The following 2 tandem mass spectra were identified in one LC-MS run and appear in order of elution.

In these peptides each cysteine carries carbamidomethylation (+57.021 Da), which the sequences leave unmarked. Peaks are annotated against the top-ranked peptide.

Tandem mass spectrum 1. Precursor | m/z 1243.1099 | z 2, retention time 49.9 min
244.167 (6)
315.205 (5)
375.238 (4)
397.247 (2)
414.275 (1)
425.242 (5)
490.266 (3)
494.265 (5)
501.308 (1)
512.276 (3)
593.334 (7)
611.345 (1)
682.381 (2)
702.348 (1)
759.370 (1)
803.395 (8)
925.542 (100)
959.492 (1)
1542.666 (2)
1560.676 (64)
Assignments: 375.238 y3, 490.266 y4, 702.348 y6, 803.395 y7, 1560.676 y13, 1542.666 y13-H2O
Likeliest peptide: (carb)-ISRVRGRGTFCSFDTPDDSIR 90%
Intensity explained: 37%

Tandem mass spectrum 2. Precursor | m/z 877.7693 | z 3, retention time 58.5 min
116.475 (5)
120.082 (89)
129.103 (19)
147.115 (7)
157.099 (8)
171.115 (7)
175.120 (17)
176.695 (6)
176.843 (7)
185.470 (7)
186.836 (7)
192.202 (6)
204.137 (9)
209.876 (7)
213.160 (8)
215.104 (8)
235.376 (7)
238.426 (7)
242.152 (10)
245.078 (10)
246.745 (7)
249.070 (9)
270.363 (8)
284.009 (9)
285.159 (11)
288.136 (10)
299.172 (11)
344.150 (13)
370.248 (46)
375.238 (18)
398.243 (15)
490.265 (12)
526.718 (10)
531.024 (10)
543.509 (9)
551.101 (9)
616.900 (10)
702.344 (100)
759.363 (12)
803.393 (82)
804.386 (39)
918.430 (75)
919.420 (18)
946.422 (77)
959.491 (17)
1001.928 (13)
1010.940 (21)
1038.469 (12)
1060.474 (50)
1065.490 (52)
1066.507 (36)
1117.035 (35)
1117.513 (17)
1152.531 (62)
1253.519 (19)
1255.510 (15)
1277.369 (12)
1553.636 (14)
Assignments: 175.120 y1, 375.238 y3, 490.265 y4, 702.344 y6, 803.393 y7, 918.430 y8, 1065.490 y9, 1152.531 y10, 285.159 b2-H2O, 120.082 imm(F)
Likeliest peptide: (ac)-FISRVRGRGTFCSFDTPDDSIR 90%
Intensity explained: 42%

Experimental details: Species sampled: Homo sapiens. Note that fragmentation was by HCD.